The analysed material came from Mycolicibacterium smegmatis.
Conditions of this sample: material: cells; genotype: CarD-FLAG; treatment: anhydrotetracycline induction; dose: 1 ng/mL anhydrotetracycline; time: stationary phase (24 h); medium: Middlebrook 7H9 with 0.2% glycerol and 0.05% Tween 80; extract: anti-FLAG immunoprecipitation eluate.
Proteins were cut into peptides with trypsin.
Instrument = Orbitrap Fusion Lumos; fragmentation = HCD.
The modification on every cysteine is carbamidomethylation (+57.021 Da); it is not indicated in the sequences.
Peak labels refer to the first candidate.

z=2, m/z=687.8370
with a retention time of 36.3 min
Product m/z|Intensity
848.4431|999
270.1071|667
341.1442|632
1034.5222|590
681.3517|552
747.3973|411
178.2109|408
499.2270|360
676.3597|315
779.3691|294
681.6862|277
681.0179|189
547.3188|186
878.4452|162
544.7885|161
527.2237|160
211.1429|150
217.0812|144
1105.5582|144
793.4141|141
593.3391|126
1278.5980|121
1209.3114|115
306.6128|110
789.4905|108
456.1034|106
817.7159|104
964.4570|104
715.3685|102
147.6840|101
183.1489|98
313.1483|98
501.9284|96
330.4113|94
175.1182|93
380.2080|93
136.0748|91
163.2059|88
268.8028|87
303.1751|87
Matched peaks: y1 at 175.1182; y5 at 547.3188; y6 at 676.3597; y7 at 747.3973; y8 at 848.4431; y9 at 1034.5222; y10 at 1105.5582; b3 at 270.1071; b4 at 341.1442; b5 at 527.2237; a4 at 313.1483; a5 at 499.2270
Assignment: PGDAWTAETTLGR
Conf.: high, 99%
Other possibilities: none
Modifications: none
Chemical formula: C59H91N17O21
Monoisotopic mass: 1373.6575 Da
Precursor mass error: +1.4 ppm
Intensity explained: 52%
Cleavages seen: 7 of 12
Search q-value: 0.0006
Species: Mycolicibacterium smegmatis
Neutral mass: 1373.659 Da
Residues the ladder does not order: P1-D3, T9-G12